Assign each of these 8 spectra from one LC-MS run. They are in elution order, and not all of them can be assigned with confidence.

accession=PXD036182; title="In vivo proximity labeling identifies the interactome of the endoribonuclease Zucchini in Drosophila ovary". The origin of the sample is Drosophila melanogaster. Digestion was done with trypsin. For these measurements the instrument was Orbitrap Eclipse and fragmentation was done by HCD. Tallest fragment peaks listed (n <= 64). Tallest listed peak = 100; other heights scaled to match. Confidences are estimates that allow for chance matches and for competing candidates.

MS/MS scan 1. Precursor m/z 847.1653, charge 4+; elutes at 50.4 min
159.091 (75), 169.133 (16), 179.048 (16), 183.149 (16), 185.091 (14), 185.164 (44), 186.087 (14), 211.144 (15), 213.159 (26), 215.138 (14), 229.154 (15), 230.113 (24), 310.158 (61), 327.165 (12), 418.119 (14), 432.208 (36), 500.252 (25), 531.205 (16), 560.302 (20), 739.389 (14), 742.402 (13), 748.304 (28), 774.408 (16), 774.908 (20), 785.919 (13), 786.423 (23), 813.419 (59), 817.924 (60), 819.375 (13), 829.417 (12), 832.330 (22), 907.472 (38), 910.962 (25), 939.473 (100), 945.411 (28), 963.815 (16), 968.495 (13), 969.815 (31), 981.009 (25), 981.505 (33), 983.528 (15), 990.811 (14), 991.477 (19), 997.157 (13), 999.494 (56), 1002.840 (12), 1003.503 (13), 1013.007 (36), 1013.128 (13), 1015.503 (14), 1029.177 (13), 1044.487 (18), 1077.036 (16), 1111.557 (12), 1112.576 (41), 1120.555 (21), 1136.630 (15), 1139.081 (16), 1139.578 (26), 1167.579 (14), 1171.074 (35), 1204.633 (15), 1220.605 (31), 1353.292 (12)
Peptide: LVDSPC(+57.02)C(+57.02)IVTSQFGWSANMERIM(+15.99)KAQALR picked at isotope +1 [55%]; alternatively LVDSPC(+57.02)C(+57.02)IVTSQFGWSANM(+15.99)ERIMKAQALR picked at isotope +1 [35%]
The site of the modification is ambiguous.
Source protein: Heat shock protein 83 (Hsp83, P02828)
Taxon: Drosophila melanogaster
Identified fragments, taking the likeliest candidate:
159.091 75 immonium W
169.133 16 unknown
179.048 16 unknown
183.149 16 unknown
185.091 14 unknown
185.164 44 a2
186.087 14 unknown
211.144 15 unknown
213.159 26 b2
215.138 14 unknown
229.154 15 unknown
230.113 24 unknown
310.158 61 unknown
327.165 12 unknown
418.119 14 internal PC(+57.02)C(+57.02)
432.208 36 unknown
500.252 25 unknown
531.205 16 internal PC(+57.02)C(+57.02)I
560.302 20 unknown
739.389 14 unknown
742.402 13 unknown
748.304 28 unknown
774.408 16 y13++
774.908 20 y13++ 13C
785.919 13 y14-CH4SO++
786.423 23 y14-CH4SO++ 13C
813.419 59 unknown
817.924 60 y14++
819.375 13 unknown
829.417 12 unknown
832.330 22 b7
907.472 38 y16-CH4SO++
910.962 25 y15++
939.473 100 y16++
945.411 28 b8
963.815 16 unknown
968.495 13 unknown
969.815 31 unknown
981.009 25 y17-CH4SO++
981.505 33 y17-CH4SO++ 13C
983.528 15 unknown
990.811 14 y25+++
991.477 19 unknown
997.157 13 unknown
999.494 56 unknown
1002.840 12 unknown
1003.503 13 unknown
1013.007 36 y17++
1013.128 13 unknown
1015.503 14 unknown
1029.177 13 unknown
1044.487 18 b9
1077.036 16 y18++
1111.557 12 y19-H2O++
1112.576 41 unknown
1120.555 21 y19++
1136.630 15 unknown
1139.081 16 y20-CH4SO++
1139.578 26 y20-CH4SO++ 13C
1167.579 14 unknown
1171.074 35 y20++
1204.633 15 unknown
1220.605 31 y21++
1353.292 12 unknown

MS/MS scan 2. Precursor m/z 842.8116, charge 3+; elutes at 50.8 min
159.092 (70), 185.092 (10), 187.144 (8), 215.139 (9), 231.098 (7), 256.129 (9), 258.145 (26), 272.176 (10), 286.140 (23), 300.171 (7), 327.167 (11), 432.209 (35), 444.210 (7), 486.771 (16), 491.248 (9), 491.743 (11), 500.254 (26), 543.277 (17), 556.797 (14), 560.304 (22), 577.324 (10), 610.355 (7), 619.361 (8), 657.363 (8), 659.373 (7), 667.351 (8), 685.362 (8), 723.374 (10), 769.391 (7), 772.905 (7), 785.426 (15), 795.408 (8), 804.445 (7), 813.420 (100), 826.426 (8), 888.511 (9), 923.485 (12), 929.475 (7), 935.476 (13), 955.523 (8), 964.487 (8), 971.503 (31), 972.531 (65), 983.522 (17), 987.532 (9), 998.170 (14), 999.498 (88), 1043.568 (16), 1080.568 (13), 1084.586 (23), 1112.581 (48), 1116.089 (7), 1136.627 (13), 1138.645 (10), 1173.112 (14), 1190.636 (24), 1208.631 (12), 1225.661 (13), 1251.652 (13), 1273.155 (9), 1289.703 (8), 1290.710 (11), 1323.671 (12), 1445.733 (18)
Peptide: (+57.02)-VETGVLKPGTVVVFAPANITTEVK [40%]
Identified fragments:
159.092 70 unknown
185.092 10 unknown
187.144 8 unknown
215.139 9 unknown
231.098 7 unknown
256.129 9 internal PGT
258.145 26 a2
272.176 10 unknown
286.140 23 b2
300.171 7 unknown
327.167 11 unknown
432.209 35 unknown
444.210 7 b4
486.771 16 y9++
491.248 9 unknown
491.743 11 unknown
500.254 26 unknown
543.277 17 b5
556.797 14 unknown
560.304 22 unknown
577.324 10 y5
610.355 7 b12-H2O++
619.361 8 b12++
657.363 8 unknown
659.373 7 unknown
667.351 8 unknown
685.362 8 unknown
723.374 10 unknown
769.391 7 unknown
772.905 7 unknown
785.426 15 unknown
795.408 8 unknown
804.445 7 y7
813.420 100 unknown
826.426 8 unknown
888.511 9 unknown
923.485 12 unknown
929.475 7 unknown
935.476 13 unknown
955.523 8 y9-NH3
964.487 8 unknown
971.503 31 unknown
972.531 65 y9
983.522 17 unknown
987.532 9 unknown
998.170 14 unknown
999.498 88 unknown
1043.568 16 y10
1080.568 13 unknown
1084.586 23 unknown
1112.581 48 unknown
1116.089 7 unknown
1136.627 13 unknown
1138.645 10 b11
1173.112 14 unknown
1190.636 24 y11
1208.631 12 unknown
1225.661 13 unknown
1251.652 13 unknown
1273.155 9 unknown
1289.703 8 y12
1290.710 11 y12 13C
1323.671 12 unknown
1445.733 18 unknown

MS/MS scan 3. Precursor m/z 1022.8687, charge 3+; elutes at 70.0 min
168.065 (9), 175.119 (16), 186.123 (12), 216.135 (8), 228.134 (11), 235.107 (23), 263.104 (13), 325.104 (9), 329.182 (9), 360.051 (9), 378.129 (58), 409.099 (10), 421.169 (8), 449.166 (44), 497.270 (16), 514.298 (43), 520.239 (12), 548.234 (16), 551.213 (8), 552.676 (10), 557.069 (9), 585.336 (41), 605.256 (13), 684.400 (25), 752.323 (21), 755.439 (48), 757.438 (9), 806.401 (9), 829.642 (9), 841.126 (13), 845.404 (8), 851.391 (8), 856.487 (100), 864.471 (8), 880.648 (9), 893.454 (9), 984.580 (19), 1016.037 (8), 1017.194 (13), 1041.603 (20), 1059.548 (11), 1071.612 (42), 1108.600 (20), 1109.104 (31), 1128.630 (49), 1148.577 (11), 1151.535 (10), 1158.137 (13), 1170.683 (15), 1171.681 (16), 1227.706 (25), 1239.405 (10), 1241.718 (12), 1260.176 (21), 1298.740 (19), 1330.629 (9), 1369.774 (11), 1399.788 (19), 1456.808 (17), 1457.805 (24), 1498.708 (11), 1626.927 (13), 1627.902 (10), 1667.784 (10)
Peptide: DFDAVGFVK(+57.02)DFAAGGISAAVSKTAVAPIER [85%]
Elemental formula: C138H216N36O43
Share of listed intensity explained: 67%
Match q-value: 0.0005
Source protein: ADP,ATP carrier protein (sesB, Q26365)
Taxon: Drosophila melanogaster
Identified fragments:
168.065 9 unknown
175.119 16 y1
186.123 12 unknown
216.135 8 internal SK
228.134 11 internal AVG
235.107 23 a2
263.104 13 b2
325.104 9 unknown
329.182 9 internal GISA
360.051 9 unknown
378.129 58 b3
409.099 10 unknown
421.169 8 a4
449.166 44 b4
497.270 16 y4-NH3
514.298 43 y4
520.239 12 a5
548.234 16 b5
551.213 8 unknown
552.676 10 unknown
557.069 9 unknown
585.336 41 y5
605.256 13 b6
684.400 25 y6
752.323 21 b7
755.439 48 y7
757.438 9 unknown
806.401 9 unknown
829.642 9 unknown
841.126 13 unknown
845.404 8 unknown
851.391 8 b8
856.487 100 y8
864.471 8 unknown
880.648 9 unknown
893.454 9 unknown
984.580 19 y9
1016.037 8 y21++
1017.194 13 precursor-NH3+++
1041.603 20 unknown
1059.548 11 unknown
1071.612 42 y10
1108.600 20 y22++
1109.104 31 y22++ 13C
1128.630 49 unknown
1148.577 11 unknown
1151.535 10 b10
1158.137 13 y23++
1170.683 15 y11
1171.681 16 y11 13C
1227.706 25 unknown
1239.405 10 unknown
1241.718 12 y12
1260.176 21 y25++
1298.740 19 unknown
1330.629 9 unknown
1369.774 11 unknown
1399.788 19 y14
1456.808 17 unknown
1457.805 24 unknown
1498.708 11 unknown
1626.927 13 y17
1627.902 10 unknown
1667.784 10 unknown

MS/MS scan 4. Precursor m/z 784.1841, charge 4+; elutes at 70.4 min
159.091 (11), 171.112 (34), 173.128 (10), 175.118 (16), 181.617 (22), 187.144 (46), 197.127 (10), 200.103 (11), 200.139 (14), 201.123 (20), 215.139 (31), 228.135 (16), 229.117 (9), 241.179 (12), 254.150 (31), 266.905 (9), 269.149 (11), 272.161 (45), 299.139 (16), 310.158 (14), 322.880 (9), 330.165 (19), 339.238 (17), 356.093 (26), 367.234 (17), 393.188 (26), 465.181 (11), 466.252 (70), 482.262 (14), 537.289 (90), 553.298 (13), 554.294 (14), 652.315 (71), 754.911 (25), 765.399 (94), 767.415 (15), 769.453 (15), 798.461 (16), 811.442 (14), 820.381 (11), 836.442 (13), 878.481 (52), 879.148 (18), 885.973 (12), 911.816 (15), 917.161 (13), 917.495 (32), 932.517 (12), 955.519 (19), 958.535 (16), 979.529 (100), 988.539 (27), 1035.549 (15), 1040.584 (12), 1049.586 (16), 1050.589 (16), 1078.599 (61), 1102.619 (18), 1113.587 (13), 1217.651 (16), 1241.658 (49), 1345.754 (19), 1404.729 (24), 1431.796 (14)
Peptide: GITIDIALWK(+42.05)FETAKYYVTIIDAPGHR [40%]; alternatively GITIDIALWKFETAK(+42.05)YYVTIIDAPGHR [40%]
The site of the modification is ambiguous.
Identified fragments, taking the likeliest candidate:
159.091 11 immonium W
171.112 34 b2
173.128 10 internal VT-CO
175.118 16 y1
181.617 22 unknown
187.144 46 internal IT-CO
197.127 10 internal IT-H2O
200.103 11 unknown
200.139 14 internal AK
201.123 20 internal VT
215.139 31 internal IT
228.135 16 unknown
229.117 9 internal ID
241.179 12 unknown
254.150 31 b3-H2O
266.905 9 unknown
269.149 11 y5++
272.161 45 b3
299.139 16 unknown
310.158 14 unknown
322.880 9 unknown
330.165 19 internal TID
339.238 17 unknown
356.093 26 unknown
367.234 17 b4-H2O
393.188 26 unknown
465.181 11 unknown
466.252 70 y4
482.262 14 b5-H2O
537.289 90 y5
553.298 13 unknown
554.294 14 internal KYYV
652.315 71 y6
754.911 25 unknown
765.399 94 y7
767.415 15 unknown
769.453 15 unknown
798.461 16 unknown
811.442 14 unknown
820.381 11 unknown
836.442 13 unknown
878.481 52 y8
879.148 18 unknown
885.973 12 unknown
911.816 15 unknown
917.161 13 y23+++
917.495 32 y23+++ 13C
932.517 12 unknown
955.519 19 unknown
958.535 16 unknown
979.529 100 y9
988.539 27 y25+++
1035.549 15 unknown
1040.584 12 unknown
1049.586 16 unknown
1050.589 16 unknown
1078.599 61 y10
1102.619 18 unknown
1113.587 13 unknown
1217.651 16 unknown
1241.658 49 y11
1345.754 19 unknown
1404.729 24 y12
1431.796 14 unknown

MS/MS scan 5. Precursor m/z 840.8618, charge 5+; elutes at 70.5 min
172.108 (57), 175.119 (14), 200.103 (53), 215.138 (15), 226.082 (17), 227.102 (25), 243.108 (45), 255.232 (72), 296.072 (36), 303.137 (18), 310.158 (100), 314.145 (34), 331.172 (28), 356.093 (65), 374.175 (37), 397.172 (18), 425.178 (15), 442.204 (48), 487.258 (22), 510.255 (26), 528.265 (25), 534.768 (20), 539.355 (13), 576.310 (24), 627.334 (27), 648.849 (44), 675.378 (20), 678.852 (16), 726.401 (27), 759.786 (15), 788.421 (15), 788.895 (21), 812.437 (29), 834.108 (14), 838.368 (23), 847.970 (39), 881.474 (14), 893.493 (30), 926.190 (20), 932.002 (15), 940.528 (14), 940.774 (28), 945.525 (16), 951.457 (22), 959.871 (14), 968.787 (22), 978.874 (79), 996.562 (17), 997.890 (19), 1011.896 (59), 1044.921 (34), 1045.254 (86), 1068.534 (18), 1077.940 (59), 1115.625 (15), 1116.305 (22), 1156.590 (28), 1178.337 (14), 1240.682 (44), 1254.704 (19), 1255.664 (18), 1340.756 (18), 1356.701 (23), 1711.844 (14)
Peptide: (+57.02)-AANQPESTIVVVGTVTDDARLLVVPKLTVC(+57.02)ALHVTQTAR [65%]
Identified fragments:
172.108 57 a2
175.119 14 y1
200.103 53 b2
215.138 15 internal TI
226.082 17 unknown
227.102 25 internal PE
243.108 45 internal NQ
255.232 72 unknown
296.072 36 unknown
303.137 18 unknown
310.158 100 unknown
314.145 34 b3
331.172 28 unknown
356.093 65 unknown
374.175 37 unknown
397.172 18 unknown
425.178 15 b4-NH3
442.204 48 b4
487.258 22 unknown
510.255 26 unknown
528.265 25 internal PESTI
534.768 20 unknown
539.355 13 internal PKLTV
576.310 24 y5
627.334 27 internal PESTIV
648.849 44 unknown
675.378 20 y6
678.852 16 y12++
726.401 27 y13-H2O++
759.786 15 unknown
788.421 15 unknown
788.895 21 unknown
812.437 29 y7
834.108 14 unknown
838.368 23 b8-H2O
847.970 39 y15++
881.474 14 unknown
893.493 30 unknown
926.190 20 y25+++
932.002 15 unknown
940.528 14 unknown
940.774 28 unknown
945.525 16 unknown
951.457 22 b9-H2O
959.871 14 y26+++
968.787 22 unknown
978.874 79 y27+++
996.562 17 y9
997.890 19 unknown
1011.896 59 y28+++
1044.921 34 y29+++
1045.254 86 y29+++ 13C
1068.534 18 b10
1077.940 59 y30+++
1115.625 15 unknown
1116.305 22 unknown
1156.590 28 y10
1178.337 14 y33+++
1240.682 44 unknown
1254.704 19 unknown
1255.664 18 y11
1340.756 18 unknown
1356.701 23 y12
1711.844 14 unknown

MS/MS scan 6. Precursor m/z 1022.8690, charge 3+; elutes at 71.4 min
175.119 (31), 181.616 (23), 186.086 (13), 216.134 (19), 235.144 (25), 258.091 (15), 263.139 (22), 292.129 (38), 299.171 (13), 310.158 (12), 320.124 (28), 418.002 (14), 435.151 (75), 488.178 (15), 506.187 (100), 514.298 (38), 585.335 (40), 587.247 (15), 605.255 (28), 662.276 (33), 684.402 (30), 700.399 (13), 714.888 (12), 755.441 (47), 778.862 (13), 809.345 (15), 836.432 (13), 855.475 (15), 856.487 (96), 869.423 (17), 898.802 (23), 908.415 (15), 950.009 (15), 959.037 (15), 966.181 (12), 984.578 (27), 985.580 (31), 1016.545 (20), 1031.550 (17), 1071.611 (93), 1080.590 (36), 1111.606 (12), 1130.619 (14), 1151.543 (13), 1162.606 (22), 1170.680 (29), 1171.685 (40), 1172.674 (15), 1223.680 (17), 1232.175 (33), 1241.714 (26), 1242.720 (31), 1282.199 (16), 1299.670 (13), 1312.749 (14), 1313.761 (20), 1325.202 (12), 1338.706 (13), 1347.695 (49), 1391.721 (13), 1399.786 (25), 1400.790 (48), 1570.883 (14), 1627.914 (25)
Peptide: (+57.02)-DFDAVGFVKDFAAGGISAAVSKTAVAPIER [75%]
Identified fragments:
175.119 31 y1
181.616 23 unknown
186.086 13 internal AGG
216.134 19 internal SK
235.144 25 unknown
258.091 15 unknown
263.139 22 unknown
292.129 38 a2
299.171 13 internal AGGI
310.158 12 unknown
320.124 28 b2
418.002 14 unknown
435.151 75 b3
488.178 15 b4-H2O
506.187 100 b4
514.298 38 y4
585.335 40 y5
587.247 15 b5-H2O
605.255 28 b5
662.276 33 b6
684.402 30 y6
700.399 13 y14++
714.888 12 unknown
755.441 47 y7
778.862 13 unknown
809.345 15 b7
836.432 13 unknown
855.475 15 unknown
856.487 96 y8
869.423 17 unknown
898.802 23 unknown
908.415 15 b8
950.009 15 unknown
959.037 15 unknown
966.181 12 unknown
984.578 27 y9
985.580 31 y9 13C
1016.545 20 unknown
1031.550 17 unknown
1071.611 93 y10
1080.590 36 unknown
1111.606 12 unknown
1130.619 14 unknown
1151.543 13 b10
1162.606 22 unknown
1170.680 29 y11
1171.685 40 y11 13C
1172.674 15 unknown
1223.680 17 unknown
1232.175 33 unknown
1241.714 26 y12
1242.720 31 y12 13C
1282.199 16 unknown
1299.670 13 unknown
1312.749 14 y13
1313.761 20 y13 13C
1325.202 12 unknown
1338.706 13 unknown
1347.695 49 unknown
1391.721 13 unknown
1399.786 25 y14
1400.790 48 unknown
1570.883 14 unknown
1627.914 25 unknown

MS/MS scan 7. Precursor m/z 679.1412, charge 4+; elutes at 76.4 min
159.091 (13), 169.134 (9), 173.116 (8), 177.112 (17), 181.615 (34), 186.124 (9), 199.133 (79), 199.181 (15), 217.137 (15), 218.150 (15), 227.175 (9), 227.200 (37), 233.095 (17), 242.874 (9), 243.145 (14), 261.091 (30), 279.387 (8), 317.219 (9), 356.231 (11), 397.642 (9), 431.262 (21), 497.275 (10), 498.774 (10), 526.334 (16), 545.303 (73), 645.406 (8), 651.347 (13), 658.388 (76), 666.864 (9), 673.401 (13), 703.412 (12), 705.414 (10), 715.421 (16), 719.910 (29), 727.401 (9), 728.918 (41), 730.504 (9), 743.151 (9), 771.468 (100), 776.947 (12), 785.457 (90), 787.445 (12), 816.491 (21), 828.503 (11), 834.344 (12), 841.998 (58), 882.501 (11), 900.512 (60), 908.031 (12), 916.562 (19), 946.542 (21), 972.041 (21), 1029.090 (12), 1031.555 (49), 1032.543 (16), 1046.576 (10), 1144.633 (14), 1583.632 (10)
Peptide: GGKIGLFGGAGVGK(+57.02)TVLIMELINNVAK [65%]
Identified fragments:
159.091 13 unknown
169.134 9 unknown
173.116 8 unknown
177.112 17 unknown
181.615 34 unknown
186.124 9 internal GK
199.133 79 unknown
199.181 15 internal LI-CO
217.137 15 unknown
218.150 15 y2
227.175 9 internal LI
227.200 37 unknown
233.095 17 internal ME-CO
242.874 9 unknown
243.145 14 b3
261.091 30 internal ME
279.387 8 unknown
317.219 9 y3
356.231 11 b4
397.642 9 unknown
431.262 21 y4
497.275 10 unknown
498.774 10 unknown
526.334 16 b6
545.303 73 y5
645.406 8 a7
651.347 13 unknown
658.388 76 y6
666.864 9 unknown
673.401 13 b7
703.412 12 unknown
705.414 10 unknown
715.421 16 unknown
719.910 29 b16-H2O++
727.401 9 unknown
728.918 41 b16++
730.504 9 unknown
743.151 9 unknown
771.468 100 y7
776.947 12 b17-NH3++
785.457 90 b17++
787.445 12 b9
816.491 21 unknown
828.503 11 unknown
834.344 12 unknown
841.998 58 b18++
882.501 11 y8-H2O
900.512 60 y8
908.031 12 unknown
916.562 19 unknown
946.542 21 unknown
972.041 21 b20++
1029.090 12 unknown
1031.555 49 y9
1032.543 16 unknown
1046.576 10 unknown
1144.633 14 y10
1583.632 10 unknown

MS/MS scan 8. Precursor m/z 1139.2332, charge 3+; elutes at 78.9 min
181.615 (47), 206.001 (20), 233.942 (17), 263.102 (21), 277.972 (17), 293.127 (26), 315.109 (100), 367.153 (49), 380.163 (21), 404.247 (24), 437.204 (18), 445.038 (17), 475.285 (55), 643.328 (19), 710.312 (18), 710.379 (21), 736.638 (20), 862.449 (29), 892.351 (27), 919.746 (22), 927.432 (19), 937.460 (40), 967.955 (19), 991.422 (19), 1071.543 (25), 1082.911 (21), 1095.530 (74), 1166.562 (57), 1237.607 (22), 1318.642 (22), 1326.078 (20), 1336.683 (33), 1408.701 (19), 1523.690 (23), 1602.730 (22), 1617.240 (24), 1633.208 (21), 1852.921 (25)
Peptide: DFIKNMITGTSQ(+0.98)ADC(+57.02)AVLIVAAGTGEFEAGISK [65%]; alternatively DFIKNMITGTSQADC(+57.02)AVLIVAAGTGEFEAGISK picked at isotope +1 [15%]
The 1 Da shift has two readings: isotope or deamidation.
Identified fragments, taking the likeliest candidate:
181.615 47 unknown
206.001 20 unknown
233.942 17 unknown
263.102 21 b2
277.972 17 unknown
293.127 26 unknown
315.109 100 unknown
367.153 49 unknown
380.163 21 unknown
404.247 24 y4
437.204 18 unknown
445.038 17 unknown
475.285 55 y5
643.328 19 unknown
710.312 18 unknown
710.379 21 unknown
736.638 20 unknown
862.449 29 b7
892.351 27 unknown
919.746 22 unknown
927.432 19 b17++
937.460 40 y9
967.955 19 unknown
991.422 19 unknown
1071.543 25 unknown
1082.911 21 unknown
1095.530 74 y11
1166.562 57 y12
1237.607 22 y13
1318.642 22 y14-H2O
1326.078 20 unknown
1336.683 33 y14
1408.701 19 b13
1523.690 23 b14
1602.730 22 unknown
1617.240 24 unknown
1633.208 21 unknown
1852.921 25 unknown